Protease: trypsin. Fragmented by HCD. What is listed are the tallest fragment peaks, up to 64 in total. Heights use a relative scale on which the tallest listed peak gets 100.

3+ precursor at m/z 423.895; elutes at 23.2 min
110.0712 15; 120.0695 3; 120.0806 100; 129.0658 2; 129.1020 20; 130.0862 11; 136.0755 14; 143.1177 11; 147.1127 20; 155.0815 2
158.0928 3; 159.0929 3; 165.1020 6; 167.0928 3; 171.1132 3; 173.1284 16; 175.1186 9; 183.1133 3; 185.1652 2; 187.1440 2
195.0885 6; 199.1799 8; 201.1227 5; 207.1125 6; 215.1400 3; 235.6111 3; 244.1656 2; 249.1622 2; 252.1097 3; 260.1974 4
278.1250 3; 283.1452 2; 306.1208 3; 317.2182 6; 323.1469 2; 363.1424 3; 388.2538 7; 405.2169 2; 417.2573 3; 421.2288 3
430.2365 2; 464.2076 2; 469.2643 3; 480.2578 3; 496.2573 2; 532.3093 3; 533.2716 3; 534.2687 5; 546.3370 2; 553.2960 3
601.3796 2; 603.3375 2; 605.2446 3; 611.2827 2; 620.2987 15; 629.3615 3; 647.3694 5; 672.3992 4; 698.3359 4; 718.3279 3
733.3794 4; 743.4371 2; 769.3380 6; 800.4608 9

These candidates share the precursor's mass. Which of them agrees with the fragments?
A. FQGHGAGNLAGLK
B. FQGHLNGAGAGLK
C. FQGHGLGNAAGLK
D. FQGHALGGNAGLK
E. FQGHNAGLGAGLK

A; FQGHGAGNLAGLK. b and y ions matched in the spectrum: 10 for A, 7 for B, 8 for C, 7 for D and 7 for E.

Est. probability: 0.99
Peak labels:
| m/z | ion |
|---|---|
| 147.1127 | y1 |
| 260.1974 | y2 |
| 317.2182 | y3 |
| 388.2538 | y4 |
| 672.3992 | y7 |
| 743.4371 | y8 |
| 800.4608 | y9 |
| 469.2643 | y10²⁺ |
| 235.6111 | b4²⁺ |
| 769.3380 | b8 |
| 129.1020 | y1-H2O |
| 130.0862 | y1-NH3 |
| 553.2960 | y12-NH3²⁺ |
| 129.0658 | int(GA) |
| 143.1177 | int(GL-CO) |
| 167.0928 | int(GH-CO) |
| 171.1132 | int(GL) |
| 195.0885 | int(GH) |
| 252.1097 | int(GHG) |
| 323.1469 | int(QGH) |
| 110.0712 | H immonium |
| 120.0806 | F immonium |